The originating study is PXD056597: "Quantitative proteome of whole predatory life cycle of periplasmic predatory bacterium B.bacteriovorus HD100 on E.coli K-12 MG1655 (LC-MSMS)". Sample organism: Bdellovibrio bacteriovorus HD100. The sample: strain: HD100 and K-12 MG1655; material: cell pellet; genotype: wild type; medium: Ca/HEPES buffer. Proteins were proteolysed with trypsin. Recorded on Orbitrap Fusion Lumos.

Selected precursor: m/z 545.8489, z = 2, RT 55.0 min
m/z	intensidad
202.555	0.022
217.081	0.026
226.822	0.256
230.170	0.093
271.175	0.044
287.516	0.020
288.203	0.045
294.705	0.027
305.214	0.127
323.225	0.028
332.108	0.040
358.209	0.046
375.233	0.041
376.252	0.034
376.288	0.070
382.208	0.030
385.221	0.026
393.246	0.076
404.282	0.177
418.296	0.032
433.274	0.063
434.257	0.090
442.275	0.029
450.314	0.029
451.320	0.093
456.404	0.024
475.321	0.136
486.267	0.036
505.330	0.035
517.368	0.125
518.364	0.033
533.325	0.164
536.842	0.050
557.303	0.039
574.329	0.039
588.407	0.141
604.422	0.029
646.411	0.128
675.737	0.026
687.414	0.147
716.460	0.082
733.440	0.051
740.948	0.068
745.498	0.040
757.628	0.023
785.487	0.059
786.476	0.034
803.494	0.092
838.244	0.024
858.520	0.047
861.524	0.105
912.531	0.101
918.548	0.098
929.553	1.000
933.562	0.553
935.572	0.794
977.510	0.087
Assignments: 271.175 y2-NH3, 288.203 y2, 305.214 intact tag, 358.209 y3-NH3, 375.233 y3, 376.288 a1, 404.282 b1, 486.267 y4-NH3, 517.368 b2, 536.842 precursor-H2O++, 557.303 y5-NH3, 574.329 y5, 588.407 b3, 687.414 y6, 716.460 b4, 785.487 b5-H2O, 803.494 b5
Shortlist:
1. (tmtpro)-VLAQSLR (prob. 0.98)
Calculated monoisotopic mass: 1089.6831 Da | Mass error: +0.2 ppm | Intensity explained: 23% | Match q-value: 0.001 | From protein: histidine kinase (B9G79_15510, A0A1Z3NBM1) | Measured neutral mass: 1089.683 Da | Order taken from the database: L6-R7